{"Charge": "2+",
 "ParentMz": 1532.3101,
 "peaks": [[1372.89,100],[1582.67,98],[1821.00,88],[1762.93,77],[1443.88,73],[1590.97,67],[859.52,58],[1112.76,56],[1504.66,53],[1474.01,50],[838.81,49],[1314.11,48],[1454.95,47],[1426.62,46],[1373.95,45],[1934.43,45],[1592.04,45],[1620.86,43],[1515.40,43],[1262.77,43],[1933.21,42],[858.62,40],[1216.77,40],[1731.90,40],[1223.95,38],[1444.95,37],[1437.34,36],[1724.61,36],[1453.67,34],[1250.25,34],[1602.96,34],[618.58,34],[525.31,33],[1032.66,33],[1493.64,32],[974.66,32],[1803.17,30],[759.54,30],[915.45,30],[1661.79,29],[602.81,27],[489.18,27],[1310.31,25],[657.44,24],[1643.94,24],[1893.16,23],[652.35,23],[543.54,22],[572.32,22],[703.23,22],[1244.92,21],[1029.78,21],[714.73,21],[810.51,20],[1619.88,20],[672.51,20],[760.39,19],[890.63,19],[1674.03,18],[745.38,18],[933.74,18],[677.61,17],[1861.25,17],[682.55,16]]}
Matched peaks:
- y8, 838.81
- y13, 1372.89
- y14, 1443.88
- y15, 1590.97
- y16, 1661.79
- y17, 1762.93
- y19, 1933.21
- y29++, 1426.62
- b8, 745.38
- b9, 858.62
- b10, 915.45
- b13, 1244.92
- b16, 1474.01
- b17, 1620.86
- y16-H2O, 1643.94
- b17-H2O, 1602.96
- b18-H2O, 1674.03
- y5 or b6, 525.31
- y13 isotope, 1373.95
- y14 isotope, 1444.95
- y15 isotope, 1592.04
Suggested sequence: LVVVGGGYIGSELGTAFANFGSEVTILEGAK[+8.0142] (prob. 0.90)
Modifications: a heavy SILAC label on K31; Molecular formula: C133[13C]6H219N31[15N]2O44; Calculated monoisotopic mass: 3062.6056 Da; Error: +0.0 ppm; Cleavages seen: 12 of 30; Observed mass: 3062.606 Da; Order not fixed by the main ion series: L1-V2, V3-Y8, S11-E12, N19-E23, V24-K31

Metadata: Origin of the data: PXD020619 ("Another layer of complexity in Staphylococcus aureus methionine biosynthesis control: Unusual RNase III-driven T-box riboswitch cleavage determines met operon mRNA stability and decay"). Source organism: Staphylococcus aureus subsp. aureus str. Newman. Sample conditions: strain: Newman; material: cells; medium: chemically defined medium without methionine; treatment: methionine addition after methionine deprivation; dose: 10 mM methionine. Peptides were generated by digestion with trypsin. Low-resolution MS/MS; allow 0.5 m/z on fragment masses.